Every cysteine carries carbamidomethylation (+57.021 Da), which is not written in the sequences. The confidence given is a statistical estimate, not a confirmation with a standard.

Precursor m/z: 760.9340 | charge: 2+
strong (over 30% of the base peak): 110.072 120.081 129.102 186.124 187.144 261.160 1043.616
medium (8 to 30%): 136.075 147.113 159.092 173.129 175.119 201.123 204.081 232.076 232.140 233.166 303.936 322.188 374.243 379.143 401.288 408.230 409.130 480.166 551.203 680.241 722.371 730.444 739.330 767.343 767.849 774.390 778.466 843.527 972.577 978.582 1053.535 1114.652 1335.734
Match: GKDELSLLYELLK (fairly high)
Elemental formula: C70H117N15O22; Precursor error: +2.4 ppm; Intensity explained: 24%; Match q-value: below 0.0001; Protein's organism: Mus musculus; Residues the ladder does not order: G1-K2, D3-L5, S6-L7, L8-L12
Annotation:
| m/z | ion |
|---|---|
| 147.113 | y1 |
| 778.466 | y6 |
| 978.582 | y8 |
| 1335.734 | y11 |
| 186.124 | b2 |
| 129.102 | y1-H2O |
| 136.075 | Imm-Y |

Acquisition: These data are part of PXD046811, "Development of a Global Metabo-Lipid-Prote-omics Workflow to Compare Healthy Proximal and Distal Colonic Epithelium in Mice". Material from Mus musculus was analysed. MTBE/MeOH/NH4Cl extraction; protein pellet lysed in urea, reduced, alkylated, trypsin digested, C18 desalted; nanoLC Q Exactive HF-X, DDA, positive mode. Sample conditions: genotype: wild type; health: healthy. Proteins were proteolysed with trypsin. Fragmentation was carried out by HCD, with Q Exactive HF-X as the instrument.